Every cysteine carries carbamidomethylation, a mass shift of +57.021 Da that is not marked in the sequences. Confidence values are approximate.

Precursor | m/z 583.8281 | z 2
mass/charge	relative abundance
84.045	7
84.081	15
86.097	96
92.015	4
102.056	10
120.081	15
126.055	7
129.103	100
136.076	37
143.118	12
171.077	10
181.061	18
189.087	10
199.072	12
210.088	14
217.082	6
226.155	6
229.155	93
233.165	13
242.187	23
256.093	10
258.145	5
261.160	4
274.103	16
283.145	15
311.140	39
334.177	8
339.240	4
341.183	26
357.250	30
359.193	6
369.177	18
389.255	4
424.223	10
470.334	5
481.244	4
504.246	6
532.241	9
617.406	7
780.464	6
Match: ESGLYFIKPL - high
Calculated monoisotopic mass: 1165.6383 Da
Mass error: +2.9 ppm
Bond coverage: 7 of 9
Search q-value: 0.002
Measured neutral mass: 1165.642 Da
Specificity: one end was not made by the enzyme
Order not shown by the fragments: E1-S2, P9-L10
Marked peaks:
- y(2), 229.16
- y(3), 357.25
- y(4), 470.33
- y(5), 617.41
- y(6), 780.46
- b(2), 217.08
- b(3), 274.10
- y(3)-18, 339.24
- b(2)-18, 199.07
- b(3)-18, 256.09
- b(4)-18, 369.18
- b(5)-18, 532.24
- a(1), 102.06
- a(2), 189.09
- int. KP, 226.16
- int. FI-28, 233.17
- int. IK, 242.19
- int. SGL, 258.15
- int. FI, 261.16
- int. YF-28, 283.15
- int. YF, 311.14
- int. GLY, 334.18
- int. FIK, 389.26
- int. LYF, 424.22
- int. GLYF, 481.24
- imm. E-18, 84.05
- imm. K-17, 84.08
- imm. L/I, 86.10
- imm. F, 120.08
- imm. Y, 136.08

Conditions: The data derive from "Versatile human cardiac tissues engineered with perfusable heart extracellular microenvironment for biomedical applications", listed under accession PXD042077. The specimen is from Sus scrofa domesticus. Conditions of this sample: material: decellularized heart extracellular matrix hydrogel. The enzyme used for digestion was trypsin. Recorded with HCD fragmentation (instrument: Q Exactive HF).